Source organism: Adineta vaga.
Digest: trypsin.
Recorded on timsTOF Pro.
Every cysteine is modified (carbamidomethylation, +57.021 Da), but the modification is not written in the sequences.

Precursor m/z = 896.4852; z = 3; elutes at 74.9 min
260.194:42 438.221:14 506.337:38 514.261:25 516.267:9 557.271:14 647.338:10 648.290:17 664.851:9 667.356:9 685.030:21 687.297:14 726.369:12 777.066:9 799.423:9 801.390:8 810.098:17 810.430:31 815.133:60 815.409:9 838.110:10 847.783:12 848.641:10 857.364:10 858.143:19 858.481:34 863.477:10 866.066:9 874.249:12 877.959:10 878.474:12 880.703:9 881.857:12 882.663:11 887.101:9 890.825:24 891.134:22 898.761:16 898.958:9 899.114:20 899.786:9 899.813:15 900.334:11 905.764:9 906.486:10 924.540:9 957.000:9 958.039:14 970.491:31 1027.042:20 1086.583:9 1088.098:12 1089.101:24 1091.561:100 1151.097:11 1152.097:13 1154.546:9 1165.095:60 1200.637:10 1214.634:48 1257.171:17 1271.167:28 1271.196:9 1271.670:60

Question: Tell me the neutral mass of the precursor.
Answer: 2686.434 Da, obtained as 3 × (m/z − 1.00728).

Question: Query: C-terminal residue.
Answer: It is lysine (K).

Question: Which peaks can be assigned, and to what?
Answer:
260.194 y2
438.221 b7²⁺
506.337 y4
514.261 b4
664.851 b11²⁺
815.133 y21³⁺
858.143 y22³⁺
858.481 y15²⁺
877.959 b15²⁺
890.825 precursor-NH3³⁺
906.486 b16²⁺
970.491 b17²⁺
1027.042 b18²⁺
1091.561 b19²⁺
1165.095 b20²⁺
1214.634 b21²⁺
1271.167 b22²⁺
1271.670 b22²⁺ 13C

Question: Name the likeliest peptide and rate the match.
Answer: DEIRPYTPISRPN[Deamidated]TIGQLEFVIK, fairly confident, 90%